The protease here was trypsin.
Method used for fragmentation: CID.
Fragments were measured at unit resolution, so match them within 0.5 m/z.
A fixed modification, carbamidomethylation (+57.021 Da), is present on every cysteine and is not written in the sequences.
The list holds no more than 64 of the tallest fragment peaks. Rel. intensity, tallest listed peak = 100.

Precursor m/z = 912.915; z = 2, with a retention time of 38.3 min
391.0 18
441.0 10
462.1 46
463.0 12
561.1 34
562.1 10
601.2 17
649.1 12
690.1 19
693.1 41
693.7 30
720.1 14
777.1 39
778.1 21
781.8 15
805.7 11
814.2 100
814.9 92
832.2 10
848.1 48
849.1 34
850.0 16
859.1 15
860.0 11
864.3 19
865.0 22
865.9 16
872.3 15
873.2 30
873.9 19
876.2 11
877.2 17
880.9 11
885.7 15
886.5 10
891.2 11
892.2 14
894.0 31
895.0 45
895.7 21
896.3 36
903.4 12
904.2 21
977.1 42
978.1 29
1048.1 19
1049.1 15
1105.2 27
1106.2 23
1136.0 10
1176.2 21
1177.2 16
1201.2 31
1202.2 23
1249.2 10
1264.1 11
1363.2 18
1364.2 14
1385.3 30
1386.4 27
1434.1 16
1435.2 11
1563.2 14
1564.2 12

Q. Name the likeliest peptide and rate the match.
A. VYEEQAQEASEVAESR
Confidence in the match: 0.99

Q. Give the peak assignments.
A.
y3+: 391.0
y4+: 462.1
y4+ isotope: 463.0
y5+: 561.1
y5+ isotope: 562.1
b5+: 649.1
y6+: 690.1
b6+: 720.1
y7+: 777.1
y7+ isotope: 778.1
y14++: 781.8
b7+ or y8+: 848.1
y9+ or b8+: 977.1
b9+: 1048.1
b9+ isotope: 1049.1
y10+: 1105.2
y10+ isotope: 1106.2
y11+: 1176.2
y11+ isotope: 1177.2
b11+: 1264.1
b12+: 1363.2
b12+ isotope: 1364.2

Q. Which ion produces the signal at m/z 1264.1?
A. The signal at m/z 1264.1 corresponds to b11+, namely the first 11 residues (VYEEQAQEASE), charge 1+.

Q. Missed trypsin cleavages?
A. Zero missed sites.

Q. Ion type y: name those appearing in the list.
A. y3, y4, y5, y6, y7, y10, y11 and y14.

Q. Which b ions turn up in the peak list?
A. b5, b6, b9, b11 and b12.